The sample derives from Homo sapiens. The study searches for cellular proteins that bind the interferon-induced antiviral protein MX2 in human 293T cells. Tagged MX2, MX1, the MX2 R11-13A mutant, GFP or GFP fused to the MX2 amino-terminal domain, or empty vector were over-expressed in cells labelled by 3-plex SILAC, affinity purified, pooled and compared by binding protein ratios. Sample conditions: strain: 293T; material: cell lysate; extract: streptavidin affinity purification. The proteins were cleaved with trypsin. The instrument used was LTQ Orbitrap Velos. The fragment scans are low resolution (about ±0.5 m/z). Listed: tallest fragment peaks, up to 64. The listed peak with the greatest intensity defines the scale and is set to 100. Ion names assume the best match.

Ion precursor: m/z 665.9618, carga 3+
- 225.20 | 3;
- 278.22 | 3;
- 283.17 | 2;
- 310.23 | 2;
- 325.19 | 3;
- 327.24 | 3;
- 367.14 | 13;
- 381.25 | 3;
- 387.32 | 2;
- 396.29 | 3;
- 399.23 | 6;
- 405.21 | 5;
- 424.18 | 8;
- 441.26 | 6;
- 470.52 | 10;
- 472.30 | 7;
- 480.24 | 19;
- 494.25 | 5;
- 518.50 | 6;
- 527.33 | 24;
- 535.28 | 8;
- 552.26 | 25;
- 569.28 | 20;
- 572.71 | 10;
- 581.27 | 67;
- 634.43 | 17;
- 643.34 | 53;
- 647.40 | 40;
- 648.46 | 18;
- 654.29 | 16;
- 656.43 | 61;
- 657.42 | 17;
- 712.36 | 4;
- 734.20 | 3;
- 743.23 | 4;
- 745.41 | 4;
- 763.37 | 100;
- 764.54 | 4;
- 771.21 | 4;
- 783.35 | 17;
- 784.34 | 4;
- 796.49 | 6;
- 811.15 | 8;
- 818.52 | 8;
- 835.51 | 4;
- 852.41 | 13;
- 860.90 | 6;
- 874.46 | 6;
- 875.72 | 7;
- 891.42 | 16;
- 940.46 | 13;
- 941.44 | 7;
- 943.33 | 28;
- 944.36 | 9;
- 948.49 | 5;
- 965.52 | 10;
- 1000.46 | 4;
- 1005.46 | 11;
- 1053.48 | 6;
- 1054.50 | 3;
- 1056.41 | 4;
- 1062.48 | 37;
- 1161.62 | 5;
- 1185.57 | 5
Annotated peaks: 405.21: y3 +EEK | 783.35: y6 +SQY | 943.33: y7 +C[Carbamidomethyl] | 472.30: y7 2+ | 1056.41: y8 +L | 712.36: b7 | 940.46: b9 +NN | 470.52: b9 2+ | 1053.48: b10 +L | 527.33: b10 2+ | 796.49: b14 2+ | 860.90: b15 2+ +E | 494.25: b5-H2O | 784.34: y6 M+1 | 941.44: b9 M+1 | 944.36: y7 M+1 | 1054.50: b10 M+1
Sequence: [Carbamidomethyl]-NPGSVAENNLC[Carbamidomethyl]SQYEEK (prob. 0.35)
Observed mass: 1994.864 Da